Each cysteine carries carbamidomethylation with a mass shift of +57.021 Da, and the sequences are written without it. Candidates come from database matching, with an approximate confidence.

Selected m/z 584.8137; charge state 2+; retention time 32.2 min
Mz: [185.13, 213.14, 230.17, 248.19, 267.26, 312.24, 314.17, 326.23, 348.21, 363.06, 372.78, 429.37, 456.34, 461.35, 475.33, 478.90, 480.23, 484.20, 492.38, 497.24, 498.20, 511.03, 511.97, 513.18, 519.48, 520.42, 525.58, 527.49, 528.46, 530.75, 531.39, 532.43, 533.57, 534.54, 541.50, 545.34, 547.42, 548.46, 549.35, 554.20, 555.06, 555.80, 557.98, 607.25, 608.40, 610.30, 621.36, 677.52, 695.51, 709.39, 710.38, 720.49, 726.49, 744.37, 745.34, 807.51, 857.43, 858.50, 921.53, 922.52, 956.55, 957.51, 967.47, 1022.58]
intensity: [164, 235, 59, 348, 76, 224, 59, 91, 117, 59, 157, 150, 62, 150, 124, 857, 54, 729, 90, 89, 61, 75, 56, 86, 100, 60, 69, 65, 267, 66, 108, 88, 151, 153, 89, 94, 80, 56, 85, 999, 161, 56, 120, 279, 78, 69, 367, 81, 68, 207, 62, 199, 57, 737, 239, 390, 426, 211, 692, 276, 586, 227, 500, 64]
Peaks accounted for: y2 +TK = 248.19, y4 +ED = 492.38, y5 +D = 607.25, y6 +H = 744.37, y6++ = 372.78, y7 +I = 857.43, y7++ = 429.37, y8 +V = 956.55, y8++ = 478.90, y9++ +V = 528.46, b2 +IV = 213.14, b3 +V = 312.24, b6 +IHD = 677.52, b8 +ED = 921.53, b8++ = 461.35, b9 +T = 1022.58, y2-H2O = 230.17, y9-H2O++ = 519.48, a2 = 185.13, y5 isotope = 608.40, y6 isotope = 745.34, y7 isotope = 858.50, b8 isotope = 922.52, y8 isotope = 957.51
Leading candidate: IVVIHDEDTK
Confidence: 99%
Mods: none
Precursor error: -0.6 ppm
Backbone bonds with an ion: 8 of 9
Protein match: Glycerophosphoryl diester phosphodiesterase (glpQ, Q600Y6)
Protein positions: 48-57
Neutral mass: 1167.613 Da
Residues whose order the peaks leave open: E7-D8

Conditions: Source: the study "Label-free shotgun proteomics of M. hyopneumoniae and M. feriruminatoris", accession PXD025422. Species in the dataset: Mesomycoplasma hyopneumoniae 232 and Mycoplasma feriruminatoris. The sample: strain: 232; material: cells; medium: Hayflick medium without glucose with 0.5% sodium pyruvate; time: 48 h growth. Enzyme: trypsin. Acquisition details: instrument LTQ Orbitrap Velos, fragmentation CID. Fragment m/z values are accurate only to about 0.5.